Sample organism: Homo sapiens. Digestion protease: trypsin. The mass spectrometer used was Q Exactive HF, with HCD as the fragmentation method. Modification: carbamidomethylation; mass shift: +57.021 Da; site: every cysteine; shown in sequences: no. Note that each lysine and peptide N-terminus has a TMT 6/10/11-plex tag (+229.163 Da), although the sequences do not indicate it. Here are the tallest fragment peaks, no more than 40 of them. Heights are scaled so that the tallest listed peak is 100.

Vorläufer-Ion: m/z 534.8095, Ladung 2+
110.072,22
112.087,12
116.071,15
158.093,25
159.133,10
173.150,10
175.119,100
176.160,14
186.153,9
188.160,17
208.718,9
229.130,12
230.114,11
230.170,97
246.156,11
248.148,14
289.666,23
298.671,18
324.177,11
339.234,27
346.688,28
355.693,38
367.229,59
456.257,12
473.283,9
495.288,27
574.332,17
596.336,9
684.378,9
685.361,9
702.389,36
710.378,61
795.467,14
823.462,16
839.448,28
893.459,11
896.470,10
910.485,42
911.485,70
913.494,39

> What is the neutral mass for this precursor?
1067.604 Da, the result of (m/z minus 1.00728) times 2.

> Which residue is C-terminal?
R = arginine.

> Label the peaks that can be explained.
175.12,y1
246.16,y2
473.28,y4
574.33,y5
702.39,y6
367.23,b1
495.29,b2
596.34,b3
710.38,b4
355.69,b4²⁺
823.46,b5
158.09,y1-NH3
229.13,y2-NH3
456.26,y4-NH3
684.38,y6-H2O
685.36,y6-NH3
346.69,b4-H2O²⁺
339.23,a1
795.47,a5
230.11,int QT
110.07,H immonium
112.09,R-NH3 immonium
230.17,cleaved tag

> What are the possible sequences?
HQTNLAR (confident, 99%)

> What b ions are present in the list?
b1, b2, b3, b4 and b5.

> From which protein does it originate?
Splicing factor 3A subunit 2 (SF3A2, Q15428), residues 78 to 84.